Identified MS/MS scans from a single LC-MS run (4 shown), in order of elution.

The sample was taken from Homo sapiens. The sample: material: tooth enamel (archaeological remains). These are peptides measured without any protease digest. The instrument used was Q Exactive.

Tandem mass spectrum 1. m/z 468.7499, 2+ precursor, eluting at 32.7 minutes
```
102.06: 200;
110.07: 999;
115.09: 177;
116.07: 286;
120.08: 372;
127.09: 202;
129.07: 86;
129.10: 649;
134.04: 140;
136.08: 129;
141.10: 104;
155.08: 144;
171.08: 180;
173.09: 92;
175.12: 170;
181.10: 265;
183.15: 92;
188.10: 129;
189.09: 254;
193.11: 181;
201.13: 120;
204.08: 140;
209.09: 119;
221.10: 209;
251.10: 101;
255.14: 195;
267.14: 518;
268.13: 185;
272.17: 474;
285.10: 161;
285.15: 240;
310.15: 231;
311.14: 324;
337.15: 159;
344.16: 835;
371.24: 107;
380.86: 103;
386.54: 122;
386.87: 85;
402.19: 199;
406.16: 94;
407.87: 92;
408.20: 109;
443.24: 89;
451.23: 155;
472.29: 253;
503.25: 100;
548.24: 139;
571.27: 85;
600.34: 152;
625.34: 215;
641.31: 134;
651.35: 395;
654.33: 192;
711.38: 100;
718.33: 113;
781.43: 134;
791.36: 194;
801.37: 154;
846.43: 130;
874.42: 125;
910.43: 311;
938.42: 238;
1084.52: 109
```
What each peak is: 175.12 = y1, 272.17 = y2, 371.24 = y3, 472.29 = y4, 600.34 = y5, 209.09 = b2, 337.15 = b3, 255.14 = y2-NH3, 711.38 = y6-NH3, 548.24 = b5-H2O, 181.10 = a2
Leading candidate: [Gln->pyro-Glu]-QPQQTVPR
Chance of being right: 99%
Next best: none
PTMs: cyclisation to pyroglutamate on the N-terminus
Theoretical neutral mass: 935.4825 Da
Protein: Odontogenic ameloblast-associated protein (ODAM, A1E959)
Species: Homo sapiens

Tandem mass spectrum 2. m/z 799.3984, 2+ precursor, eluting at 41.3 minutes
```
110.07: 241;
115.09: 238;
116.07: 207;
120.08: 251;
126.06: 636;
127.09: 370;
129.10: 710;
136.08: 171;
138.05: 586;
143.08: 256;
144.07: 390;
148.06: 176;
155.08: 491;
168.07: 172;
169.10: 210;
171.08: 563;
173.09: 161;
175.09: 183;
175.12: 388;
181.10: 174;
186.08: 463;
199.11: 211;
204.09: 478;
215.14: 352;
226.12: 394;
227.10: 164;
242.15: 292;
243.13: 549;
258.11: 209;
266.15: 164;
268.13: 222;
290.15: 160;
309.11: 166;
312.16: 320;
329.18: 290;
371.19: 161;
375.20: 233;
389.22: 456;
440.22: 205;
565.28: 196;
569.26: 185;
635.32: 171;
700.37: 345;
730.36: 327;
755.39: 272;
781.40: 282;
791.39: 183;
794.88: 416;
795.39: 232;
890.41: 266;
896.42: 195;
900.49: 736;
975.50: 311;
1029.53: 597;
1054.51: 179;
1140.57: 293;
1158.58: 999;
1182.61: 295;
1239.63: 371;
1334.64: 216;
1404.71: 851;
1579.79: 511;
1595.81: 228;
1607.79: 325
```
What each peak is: 700.37 = y7, 900.49 = y9, 1029.53 = y10, 1158.58 = y11, 312.16 = b3, 440.22 = b4, 569.26 = b5, 1054.51 = b9, 1182.61 = b10, 1239.63 = b11, 1140.57 = y11-H2O, 635.32 = y12-NH3++, 171.08 = a2, 226.12 = int GPA, 329.18 = int SLQ, 371.19 = int LQE
Leading candidate: [Gln->pyro-Glu]-QSLQEETVRKGPAGD
Chance of being right: 98%
Next best: none
PTMs: cyclisation to pyroglutamate on the N-terminus
Theoretical neutral mass: 1596.7744 Da
Protein: Collagen alpha-2(I) chain (COL1A2, P08123)
Species: Homo sapiens

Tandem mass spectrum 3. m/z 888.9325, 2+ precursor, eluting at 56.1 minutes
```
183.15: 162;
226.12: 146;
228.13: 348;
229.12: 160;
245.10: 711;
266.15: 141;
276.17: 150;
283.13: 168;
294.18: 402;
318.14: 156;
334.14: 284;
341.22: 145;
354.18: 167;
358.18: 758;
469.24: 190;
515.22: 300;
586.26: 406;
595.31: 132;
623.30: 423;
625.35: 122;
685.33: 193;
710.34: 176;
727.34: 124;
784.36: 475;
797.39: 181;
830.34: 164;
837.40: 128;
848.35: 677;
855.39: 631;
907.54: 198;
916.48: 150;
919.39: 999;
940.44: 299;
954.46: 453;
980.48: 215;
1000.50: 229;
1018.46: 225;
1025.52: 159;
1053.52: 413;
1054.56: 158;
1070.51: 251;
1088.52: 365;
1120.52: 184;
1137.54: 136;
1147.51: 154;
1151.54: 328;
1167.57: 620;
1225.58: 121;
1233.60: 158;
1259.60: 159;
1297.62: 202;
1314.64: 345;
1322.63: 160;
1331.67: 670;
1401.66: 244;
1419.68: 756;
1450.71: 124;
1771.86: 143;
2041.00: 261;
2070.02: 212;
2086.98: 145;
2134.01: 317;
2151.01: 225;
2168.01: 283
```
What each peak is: 797.39 = y7, 1088.52 = y10, 1225.58 = y11, 1322.63 = y12, 1419.68 = y13, 710.34 = y13++, 245.10 = b2, 358.18 = b3, 980.48 = b9, 1297.62 = b12, 1070.51 = y10-H2O, 1401.66 = y13-H2O, 294.18 = b3-CH4SO, 916.48 = b9-CH4SO, 318.14 = int PGY
Leading candidate: M[Oxidation]PLPPHPGHPGYINFS
Chance of being right: 90%
Next best: none
PTMs: oxidation on M1
Theoretical neutral mass: 1775.8454 Da

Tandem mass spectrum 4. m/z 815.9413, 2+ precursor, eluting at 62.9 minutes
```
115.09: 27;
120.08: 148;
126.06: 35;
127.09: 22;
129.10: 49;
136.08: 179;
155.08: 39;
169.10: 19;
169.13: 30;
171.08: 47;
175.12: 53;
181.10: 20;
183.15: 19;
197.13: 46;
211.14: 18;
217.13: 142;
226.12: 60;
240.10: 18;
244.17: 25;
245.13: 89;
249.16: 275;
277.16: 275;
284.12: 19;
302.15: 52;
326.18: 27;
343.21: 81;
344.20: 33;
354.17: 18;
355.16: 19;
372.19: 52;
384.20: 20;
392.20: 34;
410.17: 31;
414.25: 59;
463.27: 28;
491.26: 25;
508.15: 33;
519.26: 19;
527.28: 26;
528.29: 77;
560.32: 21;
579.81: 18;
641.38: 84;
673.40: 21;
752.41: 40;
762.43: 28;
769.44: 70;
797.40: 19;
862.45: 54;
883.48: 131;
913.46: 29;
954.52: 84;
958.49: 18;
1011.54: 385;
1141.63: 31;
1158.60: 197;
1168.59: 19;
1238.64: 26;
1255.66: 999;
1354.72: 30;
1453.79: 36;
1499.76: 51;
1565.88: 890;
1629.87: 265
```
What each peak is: 175.12 = y1, 343.21 = y3, 414.25 = y4, 528.29 = y5, 641.38 = y6, 769.44 = y7, 883.48 = y8, 954.52 = y9, 1011.54 = y10, 1158.60 = y11, 579.81 = y11++, 1255.66 = y12, 1354.72 = y13, 277.16 = b2, 862.45 = b8, 326.18 = y3-NH3, 752.41 = y7-NH3, 1238.64 = y12-NH3, 249.16 = a2, 169.10 = int AP, 169.13 = int VP-CO, 197.13 = int VP, 217.13 = int PF-CO, 245.13 = int PF, 302.15 = int PFG, 344.20 = int VPF, 120.08 = imm F, 136.08 = imm Y
Leading candidate: LYVPFGANQLNAPAR
Chance of being right: 99%
Next best: none
PTMs: none
Theoretical neutral mass: 1629.8627 Da
Protein: Ameloblastin (AMBN, Q9NP70)
Species: Homo sapiens